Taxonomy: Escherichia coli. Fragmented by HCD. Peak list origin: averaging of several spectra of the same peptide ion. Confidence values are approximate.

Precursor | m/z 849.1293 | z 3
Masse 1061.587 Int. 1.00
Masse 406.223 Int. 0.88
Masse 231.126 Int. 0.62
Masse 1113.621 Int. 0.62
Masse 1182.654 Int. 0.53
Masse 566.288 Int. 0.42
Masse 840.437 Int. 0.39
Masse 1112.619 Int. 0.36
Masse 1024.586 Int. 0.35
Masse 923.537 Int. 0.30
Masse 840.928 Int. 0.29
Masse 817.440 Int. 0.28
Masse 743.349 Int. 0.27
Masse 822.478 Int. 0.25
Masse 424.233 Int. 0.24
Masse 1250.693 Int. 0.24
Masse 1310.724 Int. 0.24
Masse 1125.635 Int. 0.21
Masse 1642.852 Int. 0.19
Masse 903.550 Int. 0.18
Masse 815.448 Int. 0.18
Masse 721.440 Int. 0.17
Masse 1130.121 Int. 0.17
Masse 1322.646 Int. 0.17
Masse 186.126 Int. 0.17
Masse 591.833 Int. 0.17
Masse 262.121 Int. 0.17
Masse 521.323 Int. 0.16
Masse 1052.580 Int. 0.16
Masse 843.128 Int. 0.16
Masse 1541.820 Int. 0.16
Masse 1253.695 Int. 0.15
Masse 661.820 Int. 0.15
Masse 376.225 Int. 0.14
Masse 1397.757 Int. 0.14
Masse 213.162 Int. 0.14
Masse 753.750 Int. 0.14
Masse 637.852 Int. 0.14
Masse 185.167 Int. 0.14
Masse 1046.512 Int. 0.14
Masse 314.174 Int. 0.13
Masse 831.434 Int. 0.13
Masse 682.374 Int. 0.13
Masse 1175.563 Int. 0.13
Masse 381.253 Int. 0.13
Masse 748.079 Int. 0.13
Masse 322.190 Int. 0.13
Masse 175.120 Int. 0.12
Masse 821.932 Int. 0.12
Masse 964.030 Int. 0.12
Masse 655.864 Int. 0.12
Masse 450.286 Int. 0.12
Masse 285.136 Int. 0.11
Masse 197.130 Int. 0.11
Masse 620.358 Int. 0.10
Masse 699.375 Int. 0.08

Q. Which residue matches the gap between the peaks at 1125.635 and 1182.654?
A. The observed gap, 57.019, agrees with the residue mass of glycine (G), 57.021.

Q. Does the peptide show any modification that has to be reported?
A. No, there is none to report.

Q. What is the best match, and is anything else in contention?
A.
#1 SAKHPVIAVTGSSGAGTTTTSLAFRK: 99%

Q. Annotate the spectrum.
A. 450.286 -> y3+, 521.323 -> y4+, 721.440 -> y6+, 822.478 -> y7+, 923.537 -> y8+, 1024.586 -> y9+, 1125.635 -> y10+, 1182.654 -> y11+, 591.833 -> y11++, 1253.695 -> y12+, 1310.724 -> y13+, 655.864 -> y13++, 1397.757 -> y14+, 699.375 -> y14++, 1541.820 -> y16+, 1642.852 -> y17+, 821.932 -> y17++, 1130.121 -> y23++, 753.750 -> y23+++, 424.233 -> b4+, 620.358 -> b6+, 903.550 -> b9+, 682.374 -> b15++, 1052.580 -> y22-H2O++, 406.223 -> b4-H2O+, 637.852 -> b14-H2O++, 843.128 -> p-H2O+++, 185.167 -> int VI-CO, 197.130 -> int PV, 213.162 -> int VI, 381.253 -> int PVIA